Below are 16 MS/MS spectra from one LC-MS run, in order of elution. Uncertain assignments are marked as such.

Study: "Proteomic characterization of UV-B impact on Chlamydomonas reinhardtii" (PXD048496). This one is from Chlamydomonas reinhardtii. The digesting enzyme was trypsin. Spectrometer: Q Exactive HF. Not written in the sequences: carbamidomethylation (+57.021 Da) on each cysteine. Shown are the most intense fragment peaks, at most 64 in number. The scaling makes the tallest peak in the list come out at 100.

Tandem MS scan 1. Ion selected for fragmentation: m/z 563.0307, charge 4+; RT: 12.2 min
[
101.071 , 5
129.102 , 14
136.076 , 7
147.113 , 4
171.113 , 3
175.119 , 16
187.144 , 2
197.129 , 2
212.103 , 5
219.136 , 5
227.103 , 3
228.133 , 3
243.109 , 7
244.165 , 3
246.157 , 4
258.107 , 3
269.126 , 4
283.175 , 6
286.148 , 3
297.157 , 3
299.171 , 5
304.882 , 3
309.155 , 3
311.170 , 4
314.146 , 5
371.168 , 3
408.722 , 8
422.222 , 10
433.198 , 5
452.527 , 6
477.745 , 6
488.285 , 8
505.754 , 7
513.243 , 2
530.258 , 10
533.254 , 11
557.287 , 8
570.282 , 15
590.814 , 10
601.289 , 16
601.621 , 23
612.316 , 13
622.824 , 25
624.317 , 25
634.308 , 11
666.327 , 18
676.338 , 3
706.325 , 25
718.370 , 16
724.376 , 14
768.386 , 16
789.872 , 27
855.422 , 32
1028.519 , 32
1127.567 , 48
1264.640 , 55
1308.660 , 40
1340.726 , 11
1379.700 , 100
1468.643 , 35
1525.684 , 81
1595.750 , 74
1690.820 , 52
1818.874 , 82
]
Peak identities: 101.071 immonium Q, 171.113 int(AV), 175.119 y1, 197.129 int(VP), 228.133 int(VQ), 243.109 b3, 286.148 a4, 299.171 int(QAV), 314.146 b4, 408.722 y6++, 422.222 y10+++, 505.754 y8-H2O++, 570.282 y14+++, 624.317 y10-NH3++, 789.872 y13-NH3++, 1028.519 y8, 1264.640 y10, 1595.750 y13, 1690.820 y14-H2O, 1818.874 y15-H2O
Top hit: GGQAVQLSEDHVPDREAERR [probable]
Calculated monoisotopic mass: 2248.0945 Da; Share of listed intensity explained: 39%; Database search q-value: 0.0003; Protein: PPM-type phosphatase domain-containing protein (CHLRE_08g365632v5, A0A2K3DGU8); Order taken from the database: G1-Q3, V5-Q6, S8-D10, H11-V12, P13-D14, R15-R19

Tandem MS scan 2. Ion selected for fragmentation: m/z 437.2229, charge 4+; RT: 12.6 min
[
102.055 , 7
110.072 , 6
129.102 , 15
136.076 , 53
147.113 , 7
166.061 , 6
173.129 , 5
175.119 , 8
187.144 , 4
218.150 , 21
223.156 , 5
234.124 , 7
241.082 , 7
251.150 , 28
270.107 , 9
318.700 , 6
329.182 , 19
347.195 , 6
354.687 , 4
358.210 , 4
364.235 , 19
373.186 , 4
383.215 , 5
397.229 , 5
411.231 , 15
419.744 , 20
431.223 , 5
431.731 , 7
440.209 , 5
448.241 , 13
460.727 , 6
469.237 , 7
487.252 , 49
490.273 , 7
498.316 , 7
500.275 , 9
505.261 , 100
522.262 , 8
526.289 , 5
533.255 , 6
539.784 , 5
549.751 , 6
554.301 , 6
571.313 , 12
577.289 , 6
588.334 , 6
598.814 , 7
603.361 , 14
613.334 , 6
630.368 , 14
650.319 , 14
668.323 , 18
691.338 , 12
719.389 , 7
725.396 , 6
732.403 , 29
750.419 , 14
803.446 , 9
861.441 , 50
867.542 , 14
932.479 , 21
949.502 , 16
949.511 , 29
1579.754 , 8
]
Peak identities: 102.055 immonium E, 110.072 immonium H, 129.102 y1-H2O, 136.076 immonium Y, 147.113 y1, 218.150 y2, 223.156 a2, 251.150 b2, 329.182 y3-H2O, 347.195 y3, 364.235 b3, 411.231 b7++, 448.241 y4, 487.252 y5-H2O, 500.275 int(LKEE), 505.261 y5, 539.784 b9++, 603.361 b5-H2O, 650.319 y6-H2O, 668.323 y6, 691.338 b12-H2O++, 732.403 b6-H2O, 750.419 b6, 803.446 b7-H2O, 932.479 b8-NH3, 949.511 b8
Top hit: IHLKEEAQEYGTEAK [confident]
Calculated monoisotopic mass: 1744.8632 Da; Share of listed intensity explained: 62%; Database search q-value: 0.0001; Protein: Heat shock protein 90B (HSP90B, A0A220IUF1); Order taken from the database: I1-H2, K4-E6

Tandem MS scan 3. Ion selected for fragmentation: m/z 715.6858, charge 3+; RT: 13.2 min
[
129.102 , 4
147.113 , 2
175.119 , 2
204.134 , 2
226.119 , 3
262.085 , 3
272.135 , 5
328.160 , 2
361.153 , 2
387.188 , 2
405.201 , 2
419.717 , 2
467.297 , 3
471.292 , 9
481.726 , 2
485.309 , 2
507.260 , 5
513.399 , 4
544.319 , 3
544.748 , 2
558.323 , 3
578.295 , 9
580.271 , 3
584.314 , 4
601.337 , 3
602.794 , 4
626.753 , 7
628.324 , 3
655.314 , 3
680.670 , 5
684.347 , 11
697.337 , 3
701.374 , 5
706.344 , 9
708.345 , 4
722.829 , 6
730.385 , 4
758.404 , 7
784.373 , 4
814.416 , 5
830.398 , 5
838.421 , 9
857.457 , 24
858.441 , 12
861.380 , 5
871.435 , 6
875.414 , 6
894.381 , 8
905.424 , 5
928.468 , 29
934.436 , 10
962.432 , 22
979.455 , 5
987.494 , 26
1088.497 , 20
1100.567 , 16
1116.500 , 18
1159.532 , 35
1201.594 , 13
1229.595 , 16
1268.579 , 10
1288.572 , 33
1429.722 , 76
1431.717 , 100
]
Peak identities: 129.102 y1-H2O, 147.113 y1, 361.153 int(TCV), 387.188 int(LSEG), 467.297 b5-H2O, 485.309 b5, 507.260 y4, 544.748 y10++, 578.295 y5, 580.271 y11++, 684.347 b7-NH3, 697.337 y6-H2O, 701.374 b7, 722.829 y14++, 758.404 b8, 784.373 b16++, 814.416 y7, 857.457 b9, 871.435 y8, 928.468 y9, 1088.497 y10, 1159.532 y11, 1288.572 y12
Top hit: KAATLSEGVEACGGVHATCVK [confident]
Calculated monoisotopic mass: 2144.0354 Da; Share of listed intensity explained: 33%; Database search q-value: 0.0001; Protein: Uncharacterized protein (CHLRE_16g696000v5, A0A2K3CS95); Order taken from the database: K1-L5, S6-E7, V15-H16, T18-V20

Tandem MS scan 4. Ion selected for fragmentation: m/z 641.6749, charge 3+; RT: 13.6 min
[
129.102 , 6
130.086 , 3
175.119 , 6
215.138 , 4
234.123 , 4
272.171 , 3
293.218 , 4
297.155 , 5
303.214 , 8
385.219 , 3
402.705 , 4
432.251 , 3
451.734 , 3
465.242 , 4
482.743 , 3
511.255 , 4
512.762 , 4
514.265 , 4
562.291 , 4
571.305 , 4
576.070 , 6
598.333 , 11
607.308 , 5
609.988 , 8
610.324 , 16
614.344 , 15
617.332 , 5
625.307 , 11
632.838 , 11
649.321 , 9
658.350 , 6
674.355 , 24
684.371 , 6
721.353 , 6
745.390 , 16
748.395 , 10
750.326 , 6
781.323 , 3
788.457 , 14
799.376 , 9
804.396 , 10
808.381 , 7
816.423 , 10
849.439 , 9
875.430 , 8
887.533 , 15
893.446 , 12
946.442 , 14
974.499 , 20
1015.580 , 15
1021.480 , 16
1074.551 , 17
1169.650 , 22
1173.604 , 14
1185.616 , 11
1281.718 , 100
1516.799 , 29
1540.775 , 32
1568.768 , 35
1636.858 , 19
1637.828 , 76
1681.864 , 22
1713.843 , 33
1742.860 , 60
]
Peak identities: 175.119 y1, 215.138 b2, 297.155 int(PAGA), 303.214 y2, 465.242 int(PPAGAA), 514.265 y12-H2O++, 617.332 y6, 658.350 y16++, 674.355 y7, 745.390 y8, 816.423 y9, 974.499 y11, 1173.604 y14, 1540.775 y19, 1637.828 y20
Top hit: TLAPPAGAAAGAGTAAGAAGDKR [confident]
Calculated monoisotopic mass: 1921.9970 Da; Share of listed intensity explained: 26%; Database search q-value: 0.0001; Protein: MBD domain-containing protein (CHLRE_03g206817v5, A0A2K3DZU4); Order taken from the database: T1-L2, P5-G7, A10-A12, G13-T14, A18-D21

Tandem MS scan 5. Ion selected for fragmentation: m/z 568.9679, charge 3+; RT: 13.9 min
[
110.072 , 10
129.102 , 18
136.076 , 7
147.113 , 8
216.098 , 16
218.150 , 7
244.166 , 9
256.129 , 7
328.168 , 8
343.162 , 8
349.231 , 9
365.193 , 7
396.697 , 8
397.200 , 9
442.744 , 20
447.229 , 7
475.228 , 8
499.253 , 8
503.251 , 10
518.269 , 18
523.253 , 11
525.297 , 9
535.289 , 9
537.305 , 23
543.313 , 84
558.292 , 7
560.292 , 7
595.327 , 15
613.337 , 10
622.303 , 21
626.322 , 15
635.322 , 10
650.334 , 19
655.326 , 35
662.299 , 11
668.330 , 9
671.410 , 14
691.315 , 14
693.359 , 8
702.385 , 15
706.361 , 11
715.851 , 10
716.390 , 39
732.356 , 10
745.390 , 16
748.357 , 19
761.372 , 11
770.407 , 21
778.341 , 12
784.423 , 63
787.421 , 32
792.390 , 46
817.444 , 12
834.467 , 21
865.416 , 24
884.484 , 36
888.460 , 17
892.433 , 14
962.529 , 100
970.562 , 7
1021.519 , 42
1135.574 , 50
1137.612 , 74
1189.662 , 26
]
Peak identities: 129.102 y1-H2O, 136.076 immonium Y, 147.113 y1, 216.098 b2, 218.150 y2, 525.297 y5-H2O, 535.289 y15+++, 543.313 y5, 595.327 y11++, 671.410 y6, 817.444 y7-NH3, 834.467 y7, 962.529 y9, 1189.662 y11
Top hit: TNATQNLGAYKPVEAK [confident]
Calculated monoisotopic mass: 1703.8842 Da; Share of listed intensity explained: 27%; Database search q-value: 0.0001; Protein: C3H1-type domain-containing protein (CHLRE_01g014050v5, A0A2K3E5M6); Order taken from the database: A3-Q5, N6-L7, G8-A9, P12-E14

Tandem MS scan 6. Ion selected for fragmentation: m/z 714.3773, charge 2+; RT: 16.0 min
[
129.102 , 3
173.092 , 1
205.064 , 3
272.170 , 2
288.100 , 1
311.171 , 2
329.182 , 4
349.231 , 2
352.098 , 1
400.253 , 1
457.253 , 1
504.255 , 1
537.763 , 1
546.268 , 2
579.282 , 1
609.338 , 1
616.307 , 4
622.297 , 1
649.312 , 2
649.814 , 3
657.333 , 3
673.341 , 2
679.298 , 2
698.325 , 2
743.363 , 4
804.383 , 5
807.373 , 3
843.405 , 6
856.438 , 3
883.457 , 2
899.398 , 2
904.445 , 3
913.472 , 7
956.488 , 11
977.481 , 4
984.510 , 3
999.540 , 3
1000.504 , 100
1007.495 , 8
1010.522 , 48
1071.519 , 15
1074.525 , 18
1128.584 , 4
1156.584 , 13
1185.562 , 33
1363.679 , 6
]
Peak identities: 173.092 b2, 272.170 y2, 311.171 b4-H2O, 329.182 b4, 616.307 y6, 804.383 y8, 1000.504 y10, 1128.584 a13, 1156.584 b13
Top hit: TAVGVPVSTSAGEPR [probable]
Calculated monoisotopic mass: 1426.7416 Da; Share of listed intensity explained: 39%; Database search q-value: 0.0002; Protein: ERD4-related membrane protein (CHLRE_08g360600v5, A0A2K3DGI6); Order taken from the database: T1-A2, V3-G4, P6-V7, S8-T9, S10-E13, P14-R15
Likely co-fragmented peptide: LKNDIQPWQER (2+, m/z 713.88): 843.405 y6, 956.488 y7, 1071.519 y8, 1185.562 y9

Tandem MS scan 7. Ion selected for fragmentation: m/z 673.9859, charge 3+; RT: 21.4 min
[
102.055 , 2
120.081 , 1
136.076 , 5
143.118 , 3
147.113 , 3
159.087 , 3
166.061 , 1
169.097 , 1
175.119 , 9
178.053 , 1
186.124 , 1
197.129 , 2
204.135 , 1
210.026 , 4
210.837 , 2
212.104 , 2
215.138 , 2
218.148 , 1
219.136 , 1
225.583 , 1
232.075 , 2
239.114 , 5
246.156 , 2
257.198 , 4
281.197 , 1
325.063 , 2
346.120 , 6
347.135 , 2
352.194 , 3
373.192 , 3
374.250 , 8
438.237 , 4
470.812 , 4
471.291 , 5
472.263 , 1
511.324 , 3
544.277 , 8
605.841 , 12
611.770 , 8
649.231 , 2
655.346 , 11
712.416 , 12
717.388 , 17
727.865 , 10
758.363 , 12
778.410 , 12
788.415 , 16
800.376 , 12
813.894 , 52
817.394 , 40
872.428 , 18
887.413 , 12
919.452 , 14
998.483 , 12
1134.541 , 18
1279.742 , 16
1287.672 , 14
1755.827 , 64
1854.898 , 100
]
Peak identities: 102.055 immonium E, 136.076 immonium Y, 147.113 y1, 239.114 b2, 352.194 b3, 374.250 y3, 717.388 y6, 758.363 b6, 887.413 b7
Top hit: THLYGWESEEAVEDARK [probable]
Calculated monoisotopic mass: 2018.9334 Da; Share of listed intensity explained: 11%; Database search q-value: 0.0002; Protein: cysteine desulfurase (CHLRE_02g146250v5, A0A2K3E3W0); Order taken from the database: T1-H2, Y4-W6, S8-A11, V12-D14, A15-R16

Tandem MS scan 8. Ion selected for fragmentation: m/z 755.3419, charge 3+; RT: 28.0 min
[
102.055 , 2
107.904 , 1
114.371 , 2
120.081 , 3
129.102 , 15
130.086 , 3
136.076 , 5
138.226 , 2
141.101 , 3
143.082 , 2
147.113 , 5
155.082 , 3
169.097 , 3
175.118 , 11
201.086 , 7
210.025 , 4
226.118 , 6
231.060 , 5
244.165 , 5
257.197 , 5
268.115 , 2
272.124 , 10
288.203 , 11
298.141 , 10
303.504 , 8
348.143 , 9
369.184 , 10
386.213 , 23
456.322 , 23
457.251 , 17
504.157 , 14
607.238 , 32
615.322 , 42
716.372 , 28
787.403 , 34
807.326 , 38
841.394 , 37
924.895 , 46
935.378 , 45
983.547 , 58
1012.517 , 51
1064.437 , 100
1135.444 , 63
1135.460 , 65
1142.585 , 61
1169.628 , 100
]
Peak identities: 102.055 immonium E, 141.101 int(AP-CO), 143.082 int(AA), 155.082 int(PG), 169.097 int(AP), 175.118 y1, 201.086 int(EA), 226.118 int(APG), 272.124 int(EAA), 369.184 y4-NH3, 386.213 y4, 457.251 y5, 607.238 b6, 615.322 y7, 716.372 y8, 787.403 y9, 807.326 b8, 935.378 b9, 1064.437 b10, 1135.460 b11
Top hit: (pyro)-QHSEAAAEQEAAEAAATSAAPGGR [probable]
Calculated monoisotopic mass: 2263.0101 Da; Share of listed intensity explained: 47%; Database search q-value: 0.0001; Protein: Uncharacterized protein (CHLRE_02g082450v5, A0A2K3E0M1); Order taken from the database: Q1-A6, A7-E8, A12-A15, S18-A19, P21-G23

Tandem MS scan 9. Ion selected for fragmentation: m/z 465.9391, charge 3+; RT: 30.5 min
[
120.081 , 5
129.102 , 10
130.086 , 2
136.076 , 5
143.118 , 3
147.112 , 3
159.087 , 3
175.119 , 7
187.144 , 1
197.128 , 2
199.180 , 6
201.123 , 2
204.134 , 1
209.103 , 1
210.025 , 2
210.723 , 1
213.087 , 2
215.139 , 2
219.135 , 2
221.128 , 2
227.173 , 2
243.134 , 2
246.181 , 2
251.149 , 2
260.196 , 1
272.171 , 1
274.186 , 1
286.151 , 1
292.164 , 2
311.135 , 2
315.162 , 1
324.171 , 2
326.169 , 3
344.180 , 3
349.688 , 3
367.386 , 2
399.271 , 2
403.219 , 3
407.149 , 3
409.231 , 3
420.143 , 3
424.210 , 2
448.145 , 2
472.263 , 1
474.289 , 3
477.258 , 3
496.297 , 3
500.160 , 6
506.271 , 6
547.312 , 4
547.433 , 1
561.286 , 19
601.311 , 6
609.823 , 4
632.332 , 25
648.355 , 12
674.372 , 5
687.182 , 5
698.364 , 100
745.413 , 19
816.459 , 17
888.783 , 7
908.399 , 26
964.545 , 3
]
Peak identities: 175.119 y1, 199.180 a2, 227.173 b2, 326.169 int(LET-H2O), 344.180 int(LET), 349.688 y6++, 403.219 y3, 601.311 y5, 698.364 y6
Top hit: LLETLKPPTPMR [probable]
Calculated monoisotopic mass: 1394.7956 Da; Share of listed intensity explained: 34%; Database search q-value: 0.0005; Protein: Alpha-amylase (CHLRE_08g362450v5, A0A2K3DGK5); Order taken from the database: E3-K6, P8-T9, P10-M11

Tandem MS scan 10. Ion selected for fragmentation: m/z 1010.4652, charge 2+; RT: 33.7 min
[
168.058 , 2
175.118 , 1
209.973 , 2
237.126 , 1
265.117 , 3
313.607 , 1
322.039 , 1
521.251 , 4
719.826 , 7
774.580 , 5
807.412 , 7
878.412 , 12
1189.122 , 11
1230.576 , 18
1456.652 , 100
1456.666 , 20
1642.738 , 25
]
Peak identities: 175.118 y1, 237.126 a2, 265.117 b2, 521.251 y4, 719.826 y12-H2O++, 878.412 y15++, 1230.576 y10, 1456.666 y12, 1642.738 y14
Top hit: YTIGEPEGHTEWVSCVR [probable]
Calculated monoisotopic mass: 2018.9156 Da; Share of listed intensity explained: 41%; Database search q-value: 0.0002; Order taken from the database: Y1-T2, G4-E5, P6-E7, G8-V13, S14-V16

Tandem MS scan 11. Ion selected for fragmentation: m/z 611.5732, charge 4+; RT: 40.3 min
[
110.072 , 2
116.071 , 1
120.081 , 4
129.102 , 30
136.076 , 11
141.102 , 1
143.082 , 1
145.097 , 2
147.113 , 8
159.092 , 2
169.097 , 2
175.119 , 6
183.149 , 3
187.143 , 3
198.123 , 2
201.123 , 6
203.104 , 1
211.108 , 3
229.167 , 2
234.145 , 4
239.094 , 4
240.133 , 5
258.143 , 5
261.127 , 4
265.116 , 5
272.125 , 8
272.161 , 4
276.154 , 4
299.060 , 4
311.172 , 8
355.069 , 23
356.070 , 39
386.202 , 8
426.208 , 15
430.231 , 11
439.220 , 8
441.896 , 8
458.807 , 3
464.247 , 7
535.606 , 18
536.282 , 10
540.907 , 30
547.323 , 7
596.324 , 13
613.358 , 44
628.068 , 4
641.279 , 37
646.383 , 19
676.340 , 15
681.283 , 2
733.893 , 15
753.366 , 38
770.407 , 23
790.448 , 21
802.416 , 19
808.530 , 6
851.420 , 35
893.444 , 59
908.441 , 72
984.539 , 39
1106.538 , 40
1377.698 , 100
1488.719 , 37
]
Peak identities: 110.072 immonium H, 129.102 y1-H2O, 136.076 immonium Y, 147.113 y1, 211.108 y3-H2O++, 258.143 y2-H2O, 272.125 int(GVD), 276.154 y2, 426.208 y7++, 439.220 y3, 641.279 y5, 851.420 y7, 893.444 y16++, 908.441 y8
Top hit: VKLSTEGVDKIHDLGPLSDYEK [probable]
Calculated monoisotopic mass: 2442.2642 Da; Share of listed intensity explained: 30%; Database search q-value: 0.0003; Order taken from the database: V1-E6, G7-L14, P16-L17, S18-D19

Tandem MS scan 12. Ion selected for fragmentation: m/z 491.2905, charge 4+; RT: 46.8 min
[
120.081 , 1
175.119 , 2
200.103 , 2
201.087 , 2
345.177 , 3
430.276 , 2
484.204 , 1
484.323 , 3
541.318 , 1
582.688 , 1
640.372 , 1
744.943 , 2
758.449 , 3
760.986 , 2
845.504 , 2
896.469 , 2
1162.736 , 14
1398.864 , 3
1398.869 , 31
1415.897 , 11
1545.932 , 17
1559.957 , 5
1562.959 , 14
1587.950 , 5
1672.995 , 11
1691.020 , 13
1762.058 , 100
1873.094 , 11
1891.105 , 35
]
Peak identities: 120.081 immonium F, 175.119 y1, 200.103 int(AQ), 201.087 b2, 484.323 y4, 1162.736 y11, 1398.869 y13-NH3, 1415.897 y13, 1545.932 y14-NH3, 1562.959 y14, 1691.020 y15, 1762.058 y16, 1873.094 y17-H2O, 1891.105 y17
Top hit: AEAQFPRPAAGLLRPIVR [probable]
Calculated monoisotopic mass: 1961.1323 Da; Share of listed intensity explained: 85%; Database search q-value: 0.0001; Protein: 60S ribosomal protein L13 (CHLRE_14g630100v5, A8IUV7); Order taken from the database: P6-R7, P8-R14, P15-V17

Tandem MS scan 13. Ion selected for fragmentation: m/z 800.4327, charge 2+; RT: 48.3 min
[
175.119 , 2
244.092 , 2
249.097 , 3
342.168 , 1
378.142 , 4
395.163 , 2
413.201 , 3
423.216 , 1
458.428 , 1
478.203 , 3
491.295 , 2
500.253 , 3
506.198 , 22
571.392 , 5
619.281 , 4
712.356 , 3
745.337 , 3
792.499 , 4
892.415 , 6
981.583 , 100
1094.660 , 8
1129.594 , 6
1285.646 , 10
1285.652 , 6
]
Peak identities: 175.119 y1, 249.097 b2, 378.142 b3, 478.203 a4, 491.295 y9++, 506.198 b4, 619.281 b5, 981.583 y9, 1094.660 y10
Top hit: (pyro)-QHEQLPGQAVQLLR [probable]
Calculated monoisotopic mass: 1598.8529 Da; Share of listed intensity explained: 72%; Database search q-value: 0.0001; Protein: Importin N-terminal domain-containing protein (CHLRE_13g562450v5, A0A2K3CZ13); Order taken from the database: Q1-H2, P6-L13

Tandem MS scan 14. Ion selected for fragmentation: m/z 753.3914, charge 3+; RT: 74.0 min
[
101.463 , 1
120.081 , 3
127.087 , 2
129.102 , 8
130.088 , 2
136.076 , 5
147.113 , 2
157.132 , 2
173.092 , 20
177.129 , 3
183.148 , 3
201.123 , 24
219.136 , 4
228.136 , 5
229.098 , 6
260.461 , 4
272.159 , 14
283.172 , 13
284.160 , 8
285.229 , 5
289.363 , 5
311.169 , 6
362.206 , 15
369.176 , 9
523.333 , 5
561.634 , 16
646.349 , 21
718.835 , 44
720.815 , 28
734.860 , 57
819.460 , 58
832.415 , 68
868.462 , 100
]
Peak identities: 129.102 y1-H2O, 130.088 y1-NH3, 136.076 immonium Y, 147.113 y1, 173.092 b2, 272.159 b3, 362.206 y3, 646.349 y6
Top hit: TAVALDCILHQNYLNGLTNK [probable]
Calculated monoisotopic mass: 2257.1525 Da; Share of listed intensity explained: 15%; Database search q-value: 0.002; Protein: ATP synthase subunit alpha (atpA, Q96550); Order taken from the database: T1-A2, A4-L14, N15-L17, T18-N19

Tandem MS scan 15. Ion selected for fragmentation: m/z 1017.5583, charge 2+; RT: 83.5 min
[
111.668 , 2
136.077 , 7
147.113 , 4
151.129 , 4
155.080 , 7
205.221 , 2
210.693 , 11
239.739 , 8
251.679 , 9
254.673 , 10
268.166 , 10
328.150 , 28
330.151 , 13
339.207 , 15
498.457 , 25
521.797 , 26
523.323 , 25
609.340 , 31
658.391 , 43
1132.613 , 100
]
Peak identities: 147.113 y1, 155.080 b2, 268.166 b3, 339.207 b4, 523.323 b6, 658.391 y6, 1132.613 b12
Top hit: GPLAALSAHLSNPFGNNILK [probable]
Calculated monoisotopic mass: 2033.1058 Da; Share of listed intensity explained: 54%; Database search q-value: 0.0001; Protein: Chlorophyll a-b binding protein, chloroplastic (LhcI-3, Q75VY8); Order taken from the database: G1-P2, A5-L6, S7-N12, P13-F14, G15-L19

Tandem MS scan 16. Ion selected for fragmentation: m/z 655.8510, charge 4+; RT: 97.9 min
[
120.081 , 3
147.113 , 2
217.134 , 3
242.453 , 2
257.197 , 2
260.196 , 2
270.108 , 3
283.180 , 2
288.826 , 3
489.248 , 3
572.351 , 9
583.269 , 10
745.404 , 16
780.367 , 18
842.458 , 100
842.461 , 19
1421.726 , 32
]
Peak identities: 120.081 immonium F, 147.113 y1, 260.196 y2, 270.108 int(PGD), 583.269 int(PGDLAE), 745.404 y7, 842.461 y8, 1421.726 b14
Top hit: LPPHEVGYPGGVFAPFIPGDLAELK [possible]